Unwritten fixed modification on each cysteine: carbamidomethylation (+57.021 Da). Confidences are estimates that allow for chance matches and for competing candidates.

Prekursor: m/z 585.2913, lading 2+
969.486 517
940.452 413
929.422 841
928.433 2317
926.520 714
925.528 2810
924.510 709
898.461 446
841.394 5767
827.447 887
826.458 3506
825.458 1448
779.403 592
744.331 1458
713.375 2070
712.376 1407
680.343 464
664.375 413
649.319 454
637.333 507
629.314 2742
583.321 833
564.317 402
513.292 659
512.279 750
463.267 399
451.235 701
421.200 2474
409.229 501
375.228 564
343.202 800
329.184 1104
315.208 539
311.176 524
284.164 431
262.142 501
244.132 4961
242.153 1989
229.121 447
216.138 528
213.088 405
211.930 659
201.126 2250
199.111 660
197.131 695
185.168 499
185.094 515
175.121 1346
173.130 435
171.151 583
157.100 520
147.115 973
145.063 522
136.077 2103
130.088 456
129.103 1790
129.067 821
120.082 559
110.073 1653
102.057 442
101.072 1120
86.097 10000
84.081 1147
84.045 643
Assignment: GALSPDGYYAR 99%
Modified residues: none; Calculated monoisotopic mass: 1168.5513 Da; Mass error: +14.3 ppm; Bonds covered: 7 of 10; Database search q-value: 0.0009; Protein's organism: Homo sapiens; Observed mass: 1168.568 Da; Order not shown by the fragments: G1-A2, G7-Y8, Y9-A10
Interpreted peaks: 86.097: immonium L/I; 101.072: a2; 129.067: b2; 136.077: immonium Y; 157.100: int(SP-CO); 173.130: int(LS-CO); 175.121: y1; 185.094: int(SP); 201.126: int(LS); 213.088: int(PD); 242.153: b3; 311.176: b4-H2O; 329.184: b4; 409.229: y3; 421.200: y7++; 629.314: y5; 744.331: y6; 841.394: y7; 928.433: y8

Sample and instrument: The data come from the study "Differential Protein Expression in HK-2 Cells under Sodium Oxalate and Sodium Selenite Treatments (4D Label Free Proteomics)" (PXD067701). The sample material stems from Homo sapiens. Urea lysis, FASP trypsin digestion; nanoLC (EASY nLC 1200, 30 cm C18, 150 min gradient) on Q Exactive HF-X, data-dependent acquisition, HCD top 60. Sample details: strain: HK-2; material: cells. The sample was digested using trypsin. Fragmentation | HCD.